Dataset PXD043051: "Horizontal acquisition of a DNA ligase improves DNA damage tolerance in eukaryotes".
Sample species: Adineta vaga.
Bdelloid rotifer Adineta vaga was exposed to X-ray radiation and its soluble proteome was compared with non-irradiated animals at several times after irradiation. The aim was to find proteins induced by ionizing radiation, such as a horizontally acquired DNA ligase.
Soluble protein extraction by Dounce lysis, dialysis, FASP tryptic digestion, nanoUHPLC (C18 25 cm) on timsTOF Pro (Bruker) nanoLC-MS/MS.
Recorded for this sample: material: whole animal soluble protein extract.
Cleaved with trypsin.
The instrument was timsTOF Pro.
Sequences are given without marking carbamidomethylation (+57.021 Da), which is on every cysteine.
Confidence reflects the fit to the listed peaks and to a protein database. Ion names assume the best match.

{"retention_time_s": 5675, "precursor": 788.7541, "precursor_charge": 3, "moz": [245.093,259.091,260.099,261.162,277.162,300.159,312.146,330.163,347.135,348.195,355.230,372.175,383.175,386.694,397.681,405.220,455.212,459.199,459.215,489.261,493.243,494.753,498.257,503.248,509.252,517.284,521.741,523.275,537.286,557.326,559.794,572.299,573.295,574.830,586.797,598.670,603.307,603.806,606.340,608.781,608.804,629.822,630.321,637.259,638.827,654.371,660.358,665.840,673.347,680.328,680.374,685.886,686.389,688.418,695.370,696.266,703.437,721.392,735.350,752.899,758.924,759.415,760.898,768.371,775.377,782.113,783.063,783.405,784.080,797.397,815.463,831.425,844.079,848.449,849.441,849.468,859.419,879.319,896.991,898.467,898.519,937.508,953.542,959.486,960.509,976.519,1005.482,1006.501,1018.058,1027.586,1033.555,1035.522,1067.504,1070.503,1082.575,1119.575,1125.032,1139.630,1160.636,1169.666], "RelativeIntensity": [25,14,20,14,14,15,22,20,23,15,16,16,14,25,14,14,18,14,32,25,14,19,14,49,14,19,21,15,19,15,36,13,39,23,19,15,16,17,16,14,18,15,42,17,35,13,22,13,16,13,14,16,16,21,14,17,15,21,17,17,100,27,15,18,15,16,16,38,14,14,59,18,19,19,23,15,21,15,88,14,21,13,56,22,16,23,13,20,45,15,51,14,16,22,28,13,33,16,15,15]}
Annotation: 831.425 y7; 1169.666 y10 +PIK; 758.924 y13++ +FSL; 815.463 y14++ +L; 896.991 y15++ +Y; 953.542 y16++ +I; 1018.058 y17++ +E; 1082.575 y18++ +E; 330.163 b3 +SLE; 459.215 b4 +E; 572.299 b5 +I; 735.350 b6 +Y; 848.449 b7 +L; 300.159 ADI internal; 348.195 LFS internal; 372.175 LEE internal
Assignment: SLEEIYLFSLPIKEADIIDR
Confidence: high
Modified residues: none | Formula: C109H174N24O34 | Measured neutral mass: 2363.240 Da